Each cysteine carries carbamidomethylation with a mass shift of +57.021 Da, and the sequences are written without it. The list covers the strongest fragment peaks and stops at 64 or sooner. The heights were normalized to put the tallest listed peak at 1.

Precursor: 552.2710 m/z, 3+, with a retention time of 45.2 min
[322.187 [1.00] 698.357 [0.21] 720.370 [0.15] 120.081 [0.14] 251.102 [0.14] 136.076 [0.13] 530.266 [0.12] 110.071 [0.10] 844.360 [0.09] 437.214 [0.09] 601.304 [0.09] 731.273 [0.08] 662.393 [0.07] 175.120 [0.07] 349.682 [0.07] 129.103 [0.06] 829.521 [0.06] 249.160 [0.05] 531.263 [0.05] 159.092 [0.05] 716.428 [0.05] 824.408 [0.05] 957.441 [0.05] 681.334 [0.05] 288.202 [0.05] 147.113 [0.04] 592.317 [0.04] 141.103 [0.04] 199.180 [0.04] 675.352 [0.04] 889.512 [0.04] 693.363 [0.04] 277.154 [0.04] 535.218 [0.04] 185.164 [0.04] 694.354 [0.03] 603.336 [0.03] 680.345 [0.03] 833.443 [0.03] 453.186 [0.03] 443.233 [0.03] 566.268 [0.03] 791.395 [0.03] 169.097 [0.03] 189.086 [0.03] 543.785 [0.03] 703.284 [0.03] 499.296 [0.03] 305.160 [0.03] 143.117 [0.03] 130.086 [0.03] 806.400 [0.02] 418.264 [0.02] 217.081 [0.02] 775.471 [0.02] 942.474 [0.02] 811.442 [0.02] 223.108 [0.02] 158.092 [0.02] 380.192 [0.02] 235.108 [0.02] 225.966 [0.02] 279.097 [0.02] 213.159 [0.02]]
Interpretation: DYWEHILPASGRPN [99%]
PTMs: none | Error: +0.7 ppm | Share of listed intensity explained: 33% | Backbone bonds with an ion: 7 of 13 | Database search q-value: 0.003 | Neutral mass: 1653.791 Da | Cleavage: one end was not made by the enzyme | Residues whose order the peaks leave open: D1-Y2, W3-H5, G11-N14
Fragment annotation: 443.23 [y4] | 530.27 [y5] | 601.30 [y6] | 698.36 [y7] | 349.68 [y7 2+] | 811.44 [y8] | 279.10 [b2] | 731.27 [b5] | 844.36 [b6] | 957.44 [b7] | 680.35 [y7-H2O] | 681.33 [y7-NH3] | 251.10 [a2] | 703.28 [a5] | 380.19 [int EHI] | 453.19 [int WEH] | 566.27 [int WEHI] | 110.07 [Imm-H] | 136.08 [Imm-Y] | 159.09 [Imm-W]

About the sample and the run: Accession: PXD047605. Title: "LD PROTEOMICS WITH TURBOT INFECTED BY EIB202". The material is from Scophthalmus maximus. Conditions of this sample: material: liver lipid droplets; time: 48 hours post-injection; treatment: PBS injection (control). Digestion of the proteins employed trypsin. Fragmentation: HCD; instrument: Q Exactive HF.